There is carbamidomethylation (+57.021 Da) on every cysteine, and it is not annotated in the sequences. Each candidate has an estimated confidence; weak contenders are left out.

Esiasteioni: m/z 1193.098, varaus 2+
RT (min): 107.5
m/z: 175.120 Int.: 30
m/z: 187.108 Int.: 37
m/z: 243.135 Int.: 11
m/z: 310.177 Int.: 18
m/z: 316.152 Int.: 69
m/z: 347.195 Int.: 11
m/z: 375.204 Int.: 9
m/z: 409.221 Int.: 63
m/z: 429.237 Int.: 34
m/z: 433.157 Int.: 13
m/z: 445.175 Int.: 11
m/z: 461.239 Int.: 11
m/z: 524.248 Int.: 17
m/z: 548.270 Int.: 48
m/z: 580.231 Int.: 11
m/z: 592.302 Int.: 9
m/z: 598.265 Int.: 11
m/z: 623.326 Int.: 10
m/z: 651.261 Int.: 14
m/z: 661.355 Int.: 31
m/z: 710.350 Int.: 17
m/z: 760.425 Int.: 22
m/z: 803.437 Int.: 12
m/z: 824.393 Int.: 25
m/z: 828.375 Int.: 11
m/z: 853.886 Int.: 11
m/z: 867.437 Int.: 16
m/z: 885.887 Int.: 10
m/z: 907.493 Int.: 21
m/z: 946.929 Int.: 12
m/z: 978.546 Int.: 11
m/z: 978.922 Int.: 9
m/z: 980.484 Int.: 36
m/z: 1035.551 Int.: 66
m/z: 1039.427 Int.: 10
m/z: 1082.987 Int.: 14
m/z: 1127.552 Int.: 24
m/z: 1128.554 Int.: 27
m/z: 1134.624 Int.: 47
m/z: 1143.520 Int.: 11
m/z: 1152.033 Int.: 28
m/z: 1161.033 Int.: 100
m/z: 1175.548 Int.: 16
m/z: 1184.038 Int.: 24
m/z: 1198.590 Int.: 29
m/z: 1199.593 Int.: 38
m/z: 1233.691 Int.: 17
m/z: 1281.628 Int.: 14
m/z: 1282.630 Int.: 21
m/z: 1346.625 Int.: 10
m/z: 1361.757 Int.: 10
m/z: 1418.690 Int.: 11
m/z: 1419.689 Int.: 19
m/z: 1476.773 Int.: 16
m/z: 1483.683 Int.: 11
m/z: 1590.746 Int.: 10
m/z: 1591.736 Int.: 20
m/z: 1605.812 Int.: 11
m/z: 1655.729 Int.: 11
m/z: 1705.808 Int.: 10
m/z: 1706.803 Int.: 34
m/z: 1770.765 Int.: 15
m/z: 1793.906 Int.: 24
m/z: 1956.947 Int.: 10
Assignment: SVELYSTEDQVVGAFVISNAEK
Confidence: 99%
Also possible: none close
Modified residues: none
Backbone bonds with an ion: 16 of 21
From protein: Uncharacterized protein (101742472, A0A8R2ARY0)
Location: 33-54
Species: Bombyx mori
Precursor neutral mass: 2384.181 Da
Stretches of unproven order: S1-V2, S6-T7, G13-A14, A20-K22
Fragment assignments:
m/z 347.195: y3
m/z 461.239: y4
m/z 548.270: y5
m/z 661.355: y6
m/z 760.425: y7
m/z 907.493: y8
m/z 1035.551: y10
m/z 1134.624: y11
m/z 1233.691: y12
m/z 1361.757: y13
m/z 1476.773: y14
m/z 1605.812: y15
m/z 1793.906: y17
m/z 1956.947: y18
m/z 187.108: b2
m/z 316.152: b3
m/z 429.237: b4
m/z 592.302: b5
m/z 375.204: internal VGAF
m/z 433.157: internal STED

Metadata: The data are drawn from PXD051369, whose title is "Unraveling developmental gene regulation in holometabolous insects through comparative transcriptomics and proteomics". Sample species: Bombyx mori. Recorded for this sample: material: whole animal; time: pupa, day 3 post-pupation; stage: pupa. Proteins were subjected to digestion with trypsin. Which instrument and fragmentation? Orbitrap Exploris 480 and HCD.